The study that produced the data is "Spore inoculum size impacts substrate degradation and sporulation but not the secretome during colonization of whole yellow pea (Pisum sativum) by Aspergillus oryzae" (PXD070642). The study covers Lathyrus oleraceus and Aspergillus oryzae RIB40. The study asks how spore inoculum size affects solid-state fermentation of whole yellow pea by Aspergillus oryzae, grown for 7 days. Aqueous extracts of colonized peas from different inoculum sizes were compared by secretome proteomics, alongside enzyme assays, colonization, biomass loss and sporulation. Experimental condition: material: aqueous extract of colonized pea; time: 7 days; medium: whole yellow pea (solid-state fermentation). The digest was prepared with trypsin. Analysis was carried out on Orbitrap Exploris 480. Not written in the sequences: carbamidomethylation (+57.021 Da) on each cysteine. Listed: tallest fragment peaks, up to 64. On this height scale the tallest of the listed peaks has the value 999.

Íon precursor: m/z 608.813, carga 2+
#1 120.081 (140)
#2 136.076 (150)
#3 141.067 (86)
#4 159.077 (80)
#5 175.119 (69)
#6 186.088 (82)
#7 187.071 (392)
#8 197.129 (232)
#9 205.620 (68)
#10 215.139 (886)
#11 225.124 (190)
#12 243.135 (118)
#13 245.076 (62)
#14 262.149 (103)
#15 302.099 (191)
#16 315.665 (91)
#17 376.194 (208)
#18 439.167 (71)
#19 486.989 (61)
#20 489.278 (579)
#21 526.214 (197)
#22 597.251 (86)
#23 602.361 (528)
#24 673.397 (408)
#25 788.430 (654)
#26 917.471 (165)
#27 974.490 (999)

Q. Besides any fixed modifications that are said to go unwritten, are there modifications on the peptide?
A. Nope.

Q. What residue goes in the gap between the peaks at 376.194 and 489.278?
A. The residue mass of leucine or isoleucine (L/I) is 113.084, which matches the gap of 113.084.

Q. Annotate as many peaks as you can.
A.
175.119,y1
262.149,y2
376.194,y3
489.278,y4
602.361,y5
673.397,y6
788.430,y7
917.471,y8
974.490,y9
243.135,b2
225.124,b2-H2O
526.214,b5-H2O
597.251,b6-H2O
215.139,a2
159.077,int GE-CO
187.071,int GE
245.076,int ED
302.099,int GED

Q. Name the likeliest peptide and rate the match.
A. ELGEDALLNSR
How sure: 99%

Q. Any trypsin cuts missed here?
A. Missed sites: 0.

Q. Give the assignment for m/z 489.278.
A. Assignment for m/z 489.278: y4, i.e. the last 4 residues (LNSR), charge 1+.

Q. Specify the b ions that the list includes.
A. b2.